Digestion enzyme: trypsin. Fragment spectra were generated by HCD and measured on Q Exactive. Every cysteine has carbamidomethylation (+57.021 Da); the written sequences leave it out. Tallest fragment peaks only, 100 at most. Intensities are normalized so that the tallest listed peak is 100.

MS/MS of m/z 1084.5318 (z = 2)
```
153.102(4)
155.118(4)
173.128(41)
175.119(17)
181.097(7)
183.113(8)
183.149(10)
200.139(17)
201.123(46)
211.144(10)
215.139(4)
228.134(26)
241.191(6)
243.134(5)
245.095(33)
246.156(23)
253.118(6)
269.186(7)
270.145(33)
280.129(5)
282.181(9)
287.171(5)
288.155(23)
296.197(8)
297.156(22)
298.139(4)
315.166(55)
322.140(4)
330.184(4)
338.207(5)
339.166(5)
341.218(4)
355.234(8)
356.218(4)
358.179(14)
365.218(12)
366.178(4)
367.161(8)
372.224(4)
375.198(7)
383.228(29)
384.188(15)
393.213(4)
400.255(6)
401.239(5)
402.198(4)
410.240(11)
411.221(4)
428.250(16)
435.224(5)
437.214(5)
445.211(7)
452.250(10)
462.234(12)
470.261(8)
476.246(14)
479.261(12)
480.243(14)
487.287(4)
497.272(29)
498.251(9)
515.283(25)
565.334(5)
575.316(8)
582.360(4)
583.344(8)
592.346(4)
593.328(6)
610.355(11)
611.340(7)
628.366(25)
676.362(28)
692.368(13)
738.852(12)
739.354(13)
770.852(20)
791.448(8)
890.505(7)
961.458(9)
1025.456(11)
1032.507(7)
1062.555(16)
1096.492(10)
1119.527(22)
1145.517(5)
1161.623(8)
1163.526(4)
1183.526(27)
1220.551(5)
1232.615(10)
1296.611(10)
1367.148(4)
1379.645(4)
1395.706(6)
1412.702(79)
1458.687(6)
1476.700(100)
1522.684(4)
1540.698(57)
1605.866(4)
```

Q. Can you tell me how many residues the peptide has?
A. Peptide length = 20 residues.

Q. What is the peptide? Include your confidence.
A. SISLNIPM[+15.9949]ISASM[+15.9949]DTVTEAR (prob. 99%)

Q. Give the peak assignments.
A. a2 = 173.128, y1 = 175.119, b2-18 = 183.113, internal IP-28 = 183.149, internal LN-28 = 200.139, b2 = 201.123, internal IP = 211.144, internal LN = 228.134, internal PM[+15.9949] = 245.095, y2 = 246.156, b3-18 = 270.145, b3 = 288.155, internal SLN-18 = 297.156, internal SLN = 315.166, internal LNI = 341.218, internal IPM[+15.9949] = 358.179, y3 = 375.198, b4-18 = 383.228, b4 = 401.239, internal ISLN = 428.250, internal PM[+15.9949]IS = 445.211, y4 = 476.246, a5 = 487.287, b5-18 = 497.272, b5-17 = 498.251, b5 = 515.283, y5 = 575.316, b6-18 = 610.355, b6-17 = 611.340, b6 = 628.366, y6 = 676.362, y14-64^2 = 738.852, y14-64^2 M+1 = 739.354, y14^2 = 770.852, y9-64 = 961.458, y9 = 1025.456, y19-17^2 = 1032.507, y10 = 1096.492, y11-64 = 1119.527, y11 = 1183.526, y12-64 = 1232.615, y12 = 1296.611, y13-64 = 1379.645, y14-64 = 1476.700, y14-18 = 1522.684, y14 = 1540.698

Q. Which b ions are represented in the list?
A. b2, b3, b4, b5 and b6.

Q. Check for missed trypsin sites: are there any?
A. It has none.